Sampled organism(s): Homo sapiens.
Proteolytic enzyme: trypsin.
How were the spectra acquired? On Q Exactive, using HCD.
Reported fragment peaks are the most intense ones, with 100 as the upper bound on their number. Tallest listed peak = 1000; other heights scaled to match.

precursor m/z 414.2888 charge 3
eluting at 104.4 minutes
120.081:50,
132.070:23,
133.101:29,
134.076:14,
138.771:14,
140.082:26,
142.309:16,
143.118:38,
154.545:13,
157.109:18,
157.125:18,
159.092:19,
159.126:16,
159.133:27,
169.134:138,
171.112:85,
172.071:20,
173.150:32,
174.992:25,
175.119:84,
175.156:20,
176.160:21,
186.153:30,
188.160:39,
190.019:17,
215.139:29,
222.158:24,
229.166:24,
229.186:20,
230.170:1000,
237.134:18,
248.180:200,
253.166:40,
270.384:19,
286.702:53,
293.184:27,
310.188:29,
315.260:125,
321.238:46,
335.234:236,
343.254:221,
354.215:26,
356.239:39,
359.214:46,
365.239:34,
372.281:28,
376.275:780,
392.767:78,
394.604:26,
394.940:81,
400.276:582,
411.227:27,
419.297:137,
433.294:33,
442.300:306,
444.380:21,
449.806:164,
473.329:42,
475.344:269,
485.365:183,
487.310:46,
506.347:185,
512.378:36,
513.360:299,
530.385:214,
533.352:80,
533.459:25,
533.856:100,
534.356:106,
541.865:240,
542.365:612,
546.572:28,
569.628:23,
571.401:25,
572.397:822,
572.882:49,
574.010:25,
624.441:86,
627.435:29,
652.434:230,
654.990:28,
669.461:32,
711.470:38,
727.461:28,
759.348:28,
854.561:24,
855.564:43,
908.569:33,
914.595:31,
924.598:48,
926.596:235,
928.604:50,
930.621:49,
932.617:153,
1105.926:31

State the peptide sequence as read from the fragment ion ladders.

Neutral precursor mass: 1239.845 Da, from m/z 414.2888 at charge 3+.

y ladder, starting at 19.018 for water plus a proton, read from the C-terminus:
y1 376.275: +357.257 = K(+229.16)
y2 475.344: +99.069 = V
y3 572.397: +97.053 = P
Difference between MH+ and the last y ion: 668.45 = an unread stretch

From the N-terminus, the b series, with one proton (1.007) as its origin:
b1 343.254: +342.247 = L/I with the terminal +229.16
b2 400.276: +57.022 = G
b3 513.360: +113.084 = L/I
b4 669.461: +156.101 = R
Remaining mass between the last b ion and MH+ - H2O: 553.38 = an unread stretch

With a calculated mass of 1239.843 Da, [+229.1629]-LGLRPVK[+229.1629] is the matched peptide. The steps do not tell L from I, so the letters chosen there are not shown by the ladders.

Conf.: firm
Explained peaks: 143.118: int(GL-CO), 171.112: int(GL), 230.170: intact tag, 286.702: y3(2+), 315.260: a1, 335.234: b4(2+), 343.254: b1, 356.239: y4-NH3(2+), 372.281: a2, 376.275: y1, 400.276: b2, 433.294: b6(2+), 449.806: y6(2+), 475.344: y2, 485.365: a3, 513.360: b3, 572.397: y3, 652.434: b4-NH3, 669.461: b4, 711.470: y4-NH3